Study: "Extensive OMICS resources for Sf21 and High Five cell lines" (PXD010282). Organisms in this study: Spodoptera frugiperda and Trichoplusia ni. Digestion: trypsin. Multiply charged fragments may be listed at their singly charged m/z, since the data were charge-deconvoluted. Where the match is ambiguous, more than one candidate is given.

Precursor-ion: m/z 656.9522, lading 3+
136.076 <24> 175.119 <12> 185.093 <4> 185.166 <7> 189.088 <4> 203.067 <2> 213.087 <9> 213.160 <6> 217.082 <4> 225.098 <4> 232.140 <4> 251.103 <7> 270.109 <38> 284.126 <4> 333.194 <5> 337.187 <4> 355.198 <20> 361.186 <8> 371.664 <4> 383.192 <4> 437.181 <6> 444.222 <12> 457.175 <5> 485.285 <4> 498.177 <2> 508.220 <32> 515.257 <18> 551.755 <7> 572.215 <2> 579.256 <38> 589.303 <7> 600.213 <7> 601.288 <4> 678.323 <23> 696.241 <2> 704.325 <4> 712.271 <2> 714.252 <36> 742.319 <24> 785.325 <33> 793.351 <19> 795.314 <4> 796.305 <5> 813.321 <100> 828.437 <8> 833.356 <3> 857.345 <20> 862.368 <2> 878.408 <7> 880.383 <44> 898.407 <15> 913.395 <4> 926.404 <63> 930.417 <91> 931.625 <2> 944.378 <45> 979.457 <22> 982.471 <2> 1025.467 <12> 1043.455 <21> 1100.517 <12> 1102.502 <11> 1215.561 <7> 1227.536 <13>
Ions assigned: y1 = 175.119, y3 = 437.181, y4 = 508.220, y5 = 579.256, y6 = 742.319, y6^2 = 371.664, y7 = 857.345, y8 = 944.378, y9 = 1043.455, b2 = 217.082, b5 = 600.213, b6 = 714.252, b7 = 813.321, b8 = 926.404, b9 = 1025.467, b11 = 1227.536, y4-CH4SO = 444.222, y5-CH4SO = 515.257, y6-CH4SO = 678.323, y7-CH4SO = 793.351, y8-CH4SO = 880.383, b6-H2O = 696.241, b7-H2O = 795.314, a2 = 189.088, a5 = 572.215, a7 = 785.325, a8 = 898.407, VI-CO internal = 185.166, SD internal = 203.067, VI internal = 213.160, MDHN internal = 498.177, Imm-Y = 136.076
Top candidate: TDMDHNVIVSDYAAM(ox)DR [0.99]
Calculated monoisotopic mass: 1967.8353 Da
Mass error: -0.3 ppm
Intensity explained: 67%
Bonds covered: 12 of 16
Measured neutral mass: 1967.835 Da
Order not fixed by the main ion series: T1-D2, M3-H5, M15-D16